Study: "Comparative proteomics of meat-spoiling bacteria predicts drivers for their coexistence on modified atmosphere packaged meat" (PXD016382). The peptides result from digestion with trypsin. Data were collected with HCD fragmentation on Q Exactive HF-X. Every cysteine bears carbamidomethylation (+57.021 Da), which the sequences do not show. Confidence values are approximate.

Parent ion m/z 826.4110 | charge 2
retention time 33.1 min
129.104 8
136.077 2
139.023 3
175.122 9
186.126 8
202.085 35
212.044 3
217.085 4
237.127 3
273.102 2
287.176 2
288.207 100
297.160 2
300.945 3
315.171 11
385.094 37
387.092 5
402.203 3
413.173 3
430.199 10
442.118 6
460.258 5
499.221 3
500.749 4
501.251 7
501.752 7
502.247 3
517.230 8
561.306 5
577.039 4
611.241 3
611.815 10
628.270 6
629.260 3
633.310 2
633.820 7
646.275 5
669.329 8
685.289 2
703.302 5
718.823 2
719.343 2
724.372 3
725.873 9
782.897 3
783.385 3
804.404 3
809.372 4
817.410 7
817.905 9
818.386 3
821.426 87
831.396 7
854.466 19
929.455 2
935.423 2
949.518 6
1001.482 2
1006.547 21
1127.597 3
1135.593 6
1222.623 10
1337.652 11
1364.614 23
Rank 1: SNIDSEGKPYTGDIR
Chance of being right: 0.99
Alternatives: none found
Modifications: none | Precursor mass error: +13.6 ppm | Share of listed intensity explained: 75% | Backbone bonds with an ion: 13 of 14 | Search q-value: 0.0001 | Protein: Lipid A core - O-antigen ligase and related enzymes (CKN69_00250, A0A2R7ZXR3) | Residues: 328-342 | Species: Carnobacterium divergens | Precursor neutral mass: 1650.807 Da | Order not shown by the fragments: G12-D13
Ions assigned: imm(Y) at 136.077, y1 at 175.122, internal-GK at 186.126, b2 at 202.085, internal-SE at 217.085, a3 at 287.176, y2 at 288.207, b3-H2O at 297.160, b3 at 315.171, a4 at 402.203, b4-NH3 at 413.173, b4 at 430.199, y4 at 460.258, b5-H2O at 499.221, b5 at 517.230, y5 at 561.306, y11++ at 611.815, b6-H2O at 628.270, b6 at 646.275, y12++ at 669.329, b7-H2O at 685.289, b7 at 703.302, y6 at 724.372, y13++ at 725.873, y14++ at 782.897, y7-NH3 at 804.404, parent-H2O++ at 817.410, parent-NH3++ at 817.905, y7 at 821.426, b8 at 831.396, y8 at 949.518, y9 at 1006.547, y10 at 1135.593, y11 at 1222.623, y12 at 1337.652, b13 at 1364.614